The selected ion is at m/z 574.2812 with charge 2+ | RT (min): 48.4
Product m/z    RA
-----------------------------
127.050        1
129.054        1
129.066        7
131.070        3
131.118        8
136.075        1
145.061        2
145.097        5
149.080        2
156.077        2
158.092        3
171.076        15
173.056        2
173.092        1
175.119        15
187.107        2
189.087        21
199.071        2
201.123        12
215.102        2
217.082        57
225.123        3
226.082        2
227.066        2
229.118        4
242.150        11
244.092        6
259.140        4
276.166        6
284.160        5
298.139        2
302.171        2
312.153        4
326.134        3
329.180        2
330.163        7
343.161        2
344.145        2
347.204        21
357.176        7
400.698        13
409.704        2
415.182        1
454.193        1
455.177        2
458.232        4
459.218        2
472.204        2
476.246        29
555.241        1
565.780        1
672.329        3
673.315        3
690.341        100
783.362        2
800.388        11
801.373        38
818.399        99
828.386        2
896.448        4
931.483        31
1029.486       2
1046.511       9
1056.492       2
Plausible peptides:
  TDIQDVEATR [confident, 99%]
Mods: none
Precursor error: -3.3 ppm
Matched intensity: 82%
Cleavages seen: 8 of 9
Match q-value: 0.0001
Protein's organism: Marchantia polymorpha
Observed mass: 1146.548 Da
Marked peaks: 145.097 = AT-CO internal | 158.092 = y1-NH3 | 173.092 = AT internal | 175.119 = y1 | 187.107 = DV-CO internal | 189.087 = a2 | 199.071 = b2-H2O | 201.123 = DI-CO internal | 215.102 = DV internal | 217.082 = b2 | 229.118 = DI internal | 242.150 = IQ internal | 244.092 = QD internal | 259.140 = y2-NH3 | 276.166 = y2 | 302.171 = a3 | 312.153 = b3-H2O | 326.134 = DVE-H2O internal | 330.163 = b3 | 343.161 = QDV internal | 344.145 = DVE internal | 347.204 = y3 | 357.176 = DIQ internal | 400.698 = y7-H2O^2 | 409.704 = y7^2 | 415.182 = DVEA internal | 458.232 = y4-H2O | 459.218 = y4-NH3 | 472.204 = DIQD internal | 476.246 = y4 | 555.241 = b5-H2O | 673.315 = y6-NH3 | 690.341 = y6 | 800.388 = y7-H2O | 818.399 = y7 | 931.483 = y8 | 1029.486 = y9-NH3 | 1046.511 = y9

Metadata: Taxonomy: Marchantia polymorpha. Digestion enzyme: trypsin. Which instrument and fragmentation? Orbitrap Exploris 480 and HCD.